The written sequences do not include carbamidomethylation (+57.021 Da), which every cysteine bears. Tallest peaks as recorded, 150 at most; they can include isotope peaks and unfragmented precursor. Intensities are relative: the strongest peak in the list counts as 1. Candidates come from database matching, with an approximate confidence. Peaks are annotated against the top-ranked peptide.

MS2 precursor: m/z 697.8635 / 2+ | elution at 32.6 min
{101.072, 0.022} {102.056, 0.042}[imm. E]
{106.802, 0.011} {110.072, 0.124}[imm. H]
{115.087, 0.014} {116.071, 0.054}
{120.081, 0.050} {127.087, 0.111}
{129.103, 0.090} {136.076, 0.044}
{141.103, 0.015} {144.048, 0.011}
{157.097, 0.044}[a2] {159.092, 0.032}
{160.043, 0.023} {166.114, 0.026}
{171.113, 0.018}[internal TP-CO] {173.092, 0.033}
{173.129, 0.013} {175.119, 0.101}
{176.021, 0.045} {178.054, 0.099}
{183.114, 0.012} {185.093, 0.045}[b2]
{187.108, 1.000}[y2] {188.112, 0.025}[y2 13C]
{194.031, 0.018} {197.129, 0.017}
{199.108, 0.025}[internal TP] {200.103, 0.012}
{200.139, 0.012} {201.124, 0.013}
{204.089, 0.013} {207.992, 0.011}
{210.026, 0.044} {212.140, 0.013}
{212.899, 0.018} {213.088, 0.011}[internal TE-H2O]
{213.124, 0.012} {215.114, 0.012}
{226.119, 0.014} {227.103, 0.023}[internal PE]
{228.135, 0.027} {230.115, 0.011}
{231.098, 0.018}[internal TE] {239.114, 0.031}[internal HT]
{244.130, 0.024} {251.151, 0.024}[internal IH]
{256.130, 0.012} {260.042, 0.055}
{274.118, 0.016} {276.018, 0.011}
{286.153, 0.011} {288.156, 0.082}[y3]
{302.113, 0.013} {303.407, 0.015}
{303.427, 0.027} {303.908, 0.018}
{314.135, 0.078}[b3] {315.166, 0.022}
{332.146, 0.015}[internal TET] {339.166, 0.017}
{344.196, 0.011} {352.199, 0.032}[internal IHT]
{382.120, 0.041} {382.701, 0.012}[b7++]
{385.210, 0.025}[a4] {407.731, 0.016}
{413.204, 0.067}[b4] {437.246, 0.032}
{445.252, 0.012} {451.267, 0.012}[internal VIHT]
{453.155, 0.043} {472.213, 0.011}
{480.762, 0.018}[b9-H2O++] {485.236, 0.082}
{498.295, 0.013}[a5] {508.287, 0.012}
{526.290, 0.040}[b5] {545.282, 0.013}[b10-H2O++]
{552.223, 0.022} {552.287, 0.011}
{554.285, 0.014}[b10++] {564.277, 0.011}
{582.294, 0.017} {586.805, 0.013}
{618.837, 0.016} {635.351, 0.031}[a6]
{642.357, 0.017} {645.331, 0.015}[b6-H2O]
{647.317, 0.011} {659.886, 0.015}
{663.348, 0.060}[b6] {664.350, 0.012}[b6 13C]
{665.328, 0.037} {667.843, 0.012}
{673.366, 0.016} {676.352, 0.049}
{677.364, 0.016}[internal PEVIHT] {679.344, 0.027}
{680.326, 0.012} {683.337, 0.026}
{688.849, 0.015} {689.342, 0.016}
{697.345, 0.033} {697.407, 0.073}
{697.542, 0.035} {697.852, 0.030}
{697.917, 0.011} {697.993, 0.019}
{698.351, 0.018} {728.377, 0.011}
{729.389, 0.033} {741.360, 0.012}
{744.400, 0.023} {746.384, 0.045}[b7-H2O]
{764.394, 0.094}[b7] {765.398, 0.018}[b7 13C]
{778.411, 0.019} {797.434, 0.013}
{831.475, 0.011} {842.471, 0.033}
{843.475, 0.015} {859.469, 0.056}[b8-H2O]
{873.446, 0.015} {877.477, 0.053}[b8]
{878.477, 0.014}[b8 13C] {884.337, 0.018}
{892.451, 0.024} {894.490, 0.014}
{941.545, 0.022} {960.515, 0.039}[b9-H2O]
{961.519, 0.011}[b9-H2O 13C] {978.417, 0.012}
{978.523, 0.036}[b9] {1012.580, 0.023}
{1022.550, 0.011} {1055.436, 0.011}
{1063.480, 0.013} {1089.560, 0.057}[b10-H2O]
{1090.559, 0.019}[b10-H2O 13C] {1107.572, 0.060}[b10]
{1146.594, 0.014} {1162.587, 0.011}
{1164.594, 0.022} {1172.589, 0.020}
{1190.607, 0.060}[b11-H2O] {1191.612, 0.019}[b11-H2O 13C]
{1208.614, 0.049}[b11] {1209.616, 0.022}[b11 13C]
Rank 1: SPEVIHTLTETPA (secure, 99%)
Calculated mass: 1393.7089 Da; Matched intensity: 51%; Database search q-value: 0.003; Protein: OmpA-like domain-containing protein (NITINOP_1832, A0A0S4KR14); Residues: 2186-2198; Precursor neutral mass: 1393.712 Da; Cleavage: one end was not made by the enzyme

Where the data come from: In terms of species, the sample is from Candidatus Nitrospira inopinata. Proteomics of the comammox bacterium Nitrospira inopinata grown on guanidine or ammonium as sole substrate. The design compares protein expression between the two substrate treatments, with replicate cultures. Digestion enzyme: trypsin. These are HCD spectra acquired on Q Exactive HF.